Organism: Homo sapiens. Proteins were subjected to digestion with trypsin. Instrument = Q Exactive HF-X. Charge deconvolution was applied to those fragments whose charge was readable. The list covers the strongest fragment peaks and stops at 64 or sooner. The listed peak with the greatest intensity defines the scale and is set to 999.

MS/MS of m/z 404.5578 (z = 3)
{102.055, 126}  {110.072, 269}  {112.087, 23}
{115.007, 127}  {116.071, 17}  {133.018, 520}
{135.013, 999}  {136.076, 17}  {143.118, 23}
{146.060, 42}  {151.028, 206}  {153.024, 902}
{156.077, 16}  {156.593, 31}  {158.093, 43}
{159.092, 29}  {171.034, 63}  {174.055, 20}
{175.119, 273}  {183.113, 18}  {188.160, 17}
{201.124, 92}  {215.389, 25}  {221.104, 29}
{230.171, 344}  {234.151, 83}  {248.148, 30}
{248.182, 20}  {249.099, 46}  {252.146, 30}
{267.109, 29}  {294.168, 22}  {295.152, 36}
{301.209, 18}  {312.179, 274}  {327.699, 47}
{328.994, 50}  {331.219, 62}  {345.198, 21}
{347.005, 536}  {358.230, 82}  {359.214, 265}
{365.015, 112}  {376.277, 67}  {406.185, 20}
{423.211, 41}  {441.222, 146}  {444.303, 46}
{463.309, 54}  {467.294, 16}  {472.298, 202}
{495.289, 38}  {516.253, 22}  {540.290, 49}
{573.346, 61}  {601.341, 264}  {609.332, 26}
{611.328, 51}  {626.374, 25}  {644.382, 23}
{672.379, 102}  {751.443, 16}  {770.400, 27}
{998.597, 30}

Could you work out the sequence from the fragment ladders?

With a charge of 3+, the precursor at m/z 404.5578 amounts to 1210.652 Da as a neutral molecule.

y series, reading in from the C-terminus, initial value water plus a proton (19.018):
y1 175.119: +156.101 = R
y2 312.179: +137.060 = H
y3 441.222: +129.043 = E
y4 540.290: +99.068 = V
y5 611.328: +71.038 = A
From the end of the y ladder to the whole peptide (MH+): 600.33 = a gap (residues unknown)

Reading from the N-terminal end, the b series starts at a proton (1.007):
b1 359.214: +358.207 = E with the terminal +229.16
b2 472.298: +113.084 = L/I
b3 601.341: +129.043 = E
b4 672.379: +71.038 = A

The match is the peptide [+229.1629]-ELEAVEHR. Its calculated mass is 1210.651 Da. Caveat: nothing in these steps tells L from I.

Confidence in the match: 99%
Fragment annotation: immonium E = 102.055 | immonium H = 110.072 | immonium R-NH3 = 112.087 | y_2++ = 156.593 | y_1-NH3 = 158.093 | y_1 = 175.119 | cleaved tag = 230.171 | y_2-H2O = 294.168 | y_2-NH3 = 295.152 | y_2 = 312.179 | a_1 = 331.219 | b_1 = 359.214 | y_3-H2O = 423.211 | y_3 = 441.222 | a_2 = 444.303 | b_2 = 472.298 | y_4 = 540.290 | a_3 = 573.346 | b_3 = 601.341 | y_5 = 611.328 | a_4 = 644.382 | b_4 = 672.379